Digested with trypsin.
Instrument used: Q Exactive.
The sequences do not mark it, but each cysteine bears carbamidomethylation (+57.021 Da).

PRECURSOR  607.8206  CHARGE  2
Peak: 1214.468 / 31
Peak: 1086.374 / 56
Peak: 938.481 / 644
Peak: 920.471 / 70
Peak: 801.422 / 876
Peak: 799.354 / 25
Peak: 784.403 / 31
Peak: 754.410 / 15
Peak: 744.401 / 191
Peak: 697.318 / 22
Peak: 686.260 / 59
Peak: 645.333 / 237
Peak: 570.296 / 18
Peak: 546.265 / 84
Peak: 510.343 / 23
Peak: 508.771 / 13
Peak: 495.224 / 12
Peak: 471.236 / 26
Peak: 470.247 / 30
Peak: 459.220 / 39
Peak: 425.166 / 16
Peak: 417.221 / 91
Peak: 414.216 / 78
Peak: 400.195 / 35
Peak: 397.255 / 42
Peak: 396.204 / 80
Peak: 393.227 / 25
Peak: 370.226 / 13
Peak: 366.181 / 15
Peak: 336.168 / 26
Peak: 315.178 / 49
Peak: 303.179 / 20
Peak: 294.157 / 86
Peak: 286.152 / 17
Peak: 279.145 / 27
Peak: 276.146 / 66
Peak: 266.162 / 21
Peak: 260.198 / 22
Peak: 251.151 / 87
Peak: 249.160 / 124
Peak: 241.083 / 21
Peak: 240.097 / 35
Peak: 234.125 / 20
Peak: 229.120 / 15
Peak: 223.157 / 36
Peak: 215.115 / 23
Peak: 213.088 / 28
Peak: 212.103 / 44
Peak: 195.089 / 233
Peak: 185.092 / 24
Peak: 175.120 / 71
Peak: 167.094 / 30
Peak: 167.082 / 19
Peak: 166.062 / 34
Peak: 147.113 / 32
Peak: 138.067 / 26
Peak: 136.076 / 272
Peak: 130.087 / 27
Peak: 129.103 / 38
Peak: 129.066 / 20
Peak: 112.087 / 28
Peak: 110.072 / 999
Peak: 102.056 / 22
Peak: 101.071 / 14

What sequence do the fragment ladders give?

Precursor m/z 607.8206, charge 2+, neutral mass 1213.627 Da.

From the C-terminus, the y series, with water plus one proton (19.018) as its origin:
y1 175.120: +156.102 = R
y? 303.179: +128.059 = perhaps Q, or A + G (order unknown)
y? 417.221: +114.042 = N
y? 546.265: +129.044 = E
y? 645.333: +99.068 = V
y? 744.401: +99.068 = V
y? 801.422: +57.021 = G
y? 938.481: +137.059 = H
Remaining mass between the last y ion and MH+: 276.15 = perhaps L/I + Y (order unknown)

We read the b series from the N-terminus, starting from a proton (1.007):
b? 414.216: +413.209 = a gap, not read here
b? 471.236: +57.020 = G

Together the steps give [gap 276.15]HGVVEN[gap 128.059]R, with each open stretch written as its mass.

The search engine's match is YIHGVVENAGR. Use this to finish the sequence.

276.15 = YI (calculated 276.147)
128.059 = AG (calculated 128.059)
Its calculated mass is 1213.620 Da, and the precursor gives 1213.627.

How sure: 99%
Labelled peaks:
- y1, 175.12
- y3, 303.18
- y4, 417.22
- y5, 546.27
- y6, 645.33
- y7, 744.40
- y8, 801.42
- y9, 938.48
- b3, 414.22
- b4, 471.24
- y2-NH3, 215.12
- y3-NH3, 286.15
- y4-NH3, 400.20
- y8-NH3, 784.40
- y9-H2O, 920.47
- b3-H2O, 396.20
- a2, 249.16
- AG-CO internal, 101.07
- AG internal, 129.07
- HG-CO internal, 167.09
- HG internal, 195.09
- IH-CO internal, 223.16
- VE internal, 229.12
- IH internal, 251.15
- HGV internal, 294.16
- HGVV internal, 393.23
- imm E, 102.06
- imm H, 110.07
- imm R-NH3, 112.09
- imm Y, 136.08